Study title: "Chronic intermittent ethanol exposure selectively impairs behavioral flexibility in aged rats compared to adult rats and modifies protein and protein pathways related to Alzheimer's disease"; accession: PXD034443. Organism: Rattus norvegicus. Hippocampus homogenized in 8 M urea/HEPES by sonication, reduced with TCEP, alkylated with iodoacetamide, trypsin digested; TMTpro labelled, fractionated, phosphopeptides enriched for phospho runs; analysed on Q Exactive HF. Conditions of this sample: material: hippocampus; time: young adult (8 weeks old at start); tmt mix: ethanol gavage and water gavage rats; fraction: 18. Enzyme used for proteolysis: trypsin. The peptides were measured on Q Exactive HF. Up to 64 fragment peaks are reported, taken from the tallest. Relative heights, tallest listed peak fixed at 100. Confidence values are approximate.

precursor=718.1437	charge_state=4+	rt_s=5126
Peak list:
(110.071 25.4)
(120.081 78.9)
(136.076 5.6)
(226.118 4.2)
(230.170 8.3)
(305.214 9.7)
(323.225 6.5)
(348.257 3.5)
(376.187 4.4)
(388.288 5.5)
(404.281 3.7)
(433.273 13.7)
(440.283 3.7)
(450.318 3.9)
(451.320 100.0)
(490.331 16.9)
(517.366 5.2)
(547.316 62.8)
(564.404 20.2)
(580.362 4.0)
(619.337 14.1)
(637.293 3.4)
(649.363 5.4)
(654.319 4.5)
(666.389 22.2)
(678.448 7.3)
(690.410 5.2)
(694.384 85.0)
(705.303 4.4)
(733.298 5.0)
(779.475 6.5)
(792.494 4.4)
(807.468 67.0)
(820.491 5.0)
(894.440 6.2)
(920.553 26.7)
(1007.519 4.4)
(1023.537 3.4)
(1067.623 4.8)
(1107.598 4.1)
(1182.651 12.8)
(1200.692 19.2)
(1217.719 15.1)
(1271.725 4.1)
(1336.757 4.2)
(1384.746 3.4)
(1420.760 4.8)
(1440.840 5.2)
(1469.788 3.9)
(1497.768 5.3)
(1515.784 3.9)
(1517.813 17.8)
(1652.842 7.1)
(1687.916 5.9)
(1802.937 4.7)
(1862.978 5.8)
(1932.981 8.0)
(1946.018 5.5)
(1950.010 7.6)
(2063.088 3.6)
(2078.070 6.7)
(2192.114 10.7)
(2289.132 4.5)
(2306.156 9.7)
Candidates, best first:
1) (+304.21)-QNFLLFDMTTHPLTNNNIK(+304.21) | 99%
Modifications: a TMTpro tag on the N-terminus and a TMTpro tag on K19; Theoretical neutral mass: 2868.5453 Da; Mass error: +0.1 ppm; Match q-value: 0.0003; From protein: Golgi phosphoprotein 3 (Golph3, Q9ERE4); Residues: 192-210; Protein's organism: Rattus norvegicus
What each peak is: 451.320 = y1; 564.404 = y2; 678.448 = y3; 792.494 = y4; 1217.719 = y8; 1687.916 = y12; 1802.937 = y13; 1950.010 = y14; 2063.088 = y15; 433.273 = b1; 547.316 = b2; 694.384 = b3; 807.468 = b4; 920.553 = b5; 1067.623 = b6; 1182.651 = b7; 1515.784 = b10; 1652.842 = b11; 1862.978 = b13; 2078.070 = b15; 2192.114 = b16; 2306.156 = b17; 1200.692 = y8-NH3; 1336.757 = y9-H2O; 1932.981 = y14-NH3; 1023.537 = y15-NH3^2+; 1497.768 = b10-H2O; 1946.018 = b14-H2O; 2289.132 = b17-NH3; 666.389 = a3; 779.475 = a4; 376.187 = int(LFD); 654.319 = int(PLTNNN); 110.071 = imm. H; 120.081 = imm. F; 305.214 = tag ion